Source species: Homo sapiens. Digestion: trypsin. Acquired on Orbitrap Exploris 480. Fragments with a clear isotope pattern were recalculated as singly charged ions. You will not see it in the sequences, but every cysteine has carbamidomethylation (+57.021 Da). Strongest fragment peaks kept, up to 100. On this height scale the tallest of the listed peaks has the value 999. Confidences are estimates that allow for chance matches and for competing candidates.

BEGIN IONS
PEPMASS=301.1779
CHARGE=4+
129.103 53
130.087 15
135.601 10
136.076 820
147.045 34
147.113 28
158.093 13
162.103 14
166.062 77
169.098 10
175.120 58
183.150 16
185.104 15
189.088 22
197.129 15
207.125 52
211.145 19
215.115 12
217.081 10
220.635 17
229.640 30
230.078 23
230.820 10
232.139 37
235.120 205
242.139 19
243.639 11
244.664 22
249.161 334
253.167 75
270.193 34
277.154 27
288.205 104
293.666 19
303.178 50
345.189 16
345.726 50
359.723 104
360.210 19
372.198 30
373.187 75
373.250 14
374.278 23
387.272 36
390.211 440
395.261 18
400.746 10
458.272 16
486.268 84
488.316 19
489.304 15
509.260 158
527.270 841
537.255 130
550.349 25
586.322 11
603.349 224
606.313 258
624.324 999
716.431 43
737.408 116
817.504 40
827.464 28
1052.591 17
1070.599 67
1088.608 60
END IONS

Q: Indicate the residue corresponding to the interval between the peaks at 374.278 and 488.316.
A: Delta = 114.038; match: asparagine (N) (residue mass 114.043).

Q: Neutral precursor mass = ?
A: A neutral mass of 1200.682 Da follows from (m/z − 1.00728) × 4.

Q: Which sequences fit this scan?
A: LRSEIDNVKK - 0.99

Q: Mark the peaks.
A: 129.103 (y1-H2O), 130.087 (y1-NH3), 135.601 (b2²⁺), 147.113 (y1), 243.639 (b4²⁺), 244.664 (y4²⁺), 253.167 (b2-NH3), 270.193 (b2), 293.666 (y5-NH3²⁺), 374.278 (y3), 458.272 (a4), 486.268 (b4), 488.316 (y4), 586.322 (y5-NH3), 603.349 (y5), 716.431 (y6), 827.464 (y7-H2O), 1070.599 (y9-H2O), 1088.608 (y9)

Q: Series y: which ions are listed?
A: y1, y3, y4, y5, y6 and y9.

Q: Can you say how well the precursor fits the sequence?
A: m/z (calc) = 301.1779; error = -0.1 ppm.

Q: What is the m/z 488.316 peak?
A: The ion y4 accounts for m/z 488.316: the last 4 residues (NVKK), charge 1+.